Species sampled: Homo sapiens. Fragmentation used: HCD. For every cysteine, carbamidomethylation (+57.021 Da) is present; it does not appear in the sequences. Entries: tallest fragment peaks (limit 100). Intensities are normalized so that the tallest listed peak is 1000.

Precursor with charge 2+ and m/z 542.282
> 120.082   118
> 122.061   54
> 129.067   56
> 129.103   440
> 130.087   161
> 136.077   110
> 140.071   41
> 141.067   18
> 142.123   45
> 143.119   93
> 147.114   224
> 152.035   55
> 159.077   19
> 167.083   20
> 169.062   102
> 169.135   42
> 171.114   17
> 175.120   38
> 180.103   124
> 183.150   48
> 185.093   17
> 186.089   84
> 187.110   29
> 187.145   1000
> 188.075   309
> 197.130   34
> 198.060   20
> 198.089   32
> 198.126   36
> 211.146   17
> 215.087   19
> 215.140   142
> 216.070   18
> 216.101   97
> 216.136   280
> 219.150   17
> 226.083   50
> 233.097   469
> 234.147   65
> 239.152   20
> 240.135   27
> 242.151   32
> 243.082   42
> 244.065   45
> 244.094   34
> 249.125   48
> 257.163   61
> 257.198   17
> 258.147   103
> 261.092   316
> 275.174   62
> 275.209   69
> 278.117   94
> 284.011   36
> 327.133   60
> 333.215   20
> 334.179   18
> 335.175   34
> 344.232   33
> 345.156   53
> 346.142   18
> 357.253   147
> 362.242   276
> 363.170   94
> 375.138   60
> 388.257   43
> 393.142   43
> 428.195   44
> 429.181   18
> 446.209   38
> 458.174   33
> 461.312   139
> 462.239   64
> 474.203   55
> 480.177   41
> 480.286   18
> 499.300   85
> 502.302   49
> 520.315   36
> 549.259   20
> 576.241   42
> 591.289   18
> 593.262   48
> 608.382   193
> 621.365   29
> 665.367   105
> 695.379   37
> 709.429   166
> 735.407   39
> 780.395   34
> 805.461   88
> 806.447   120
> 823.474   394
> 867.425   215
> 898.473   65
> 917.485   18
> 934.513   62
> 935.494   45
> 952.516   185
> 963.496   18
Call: MENTFVSKK (secure)
Matched intensity: 43%; Backbone bonds with an ion: 8 of 8; Protein match: DNA replication ATP-dependent helicase/nuclease DNA2 (DNA2, P51530); Location: 582-590; Taxon: Homo sapiens; Observed mass: 1082.549 Da; Order taken from the database: none
Assigned peaks: 147.114 -> y1+ +K, 275.209 -> y2+ +K, 362.242 -> y3+ +S, 461.312 -> y4+ +V, 608.382 -> y5+ +F, 709.429 -> y6+ +T, 823.474 -> y7+ +N, 952.516 -> y8+ +E, 261.092 -> b2+ +ME, 375.138 -> b3+ +N, 129.103 -> y1-H2O+, 130.087 -> y1-NH3+, 257.198 -> y2-H2O+, 344.232 -> y3-H2O+, 805.461 -> y7-H2O+, 806.447 -> y7-NH3+, 934.513 -> y8-H2O+, 935.494 -> y8-NH3+, 243.082 -> b2-H2O+, 458.174 -> b4-H2O+, 233.097 -> a2+, 334.179 -> FVS internal, 345.156 -> NTF-H2O internal, 363.170 -> NTF internal, 462.239 -> NTFV internal, 120.082 -> immonium F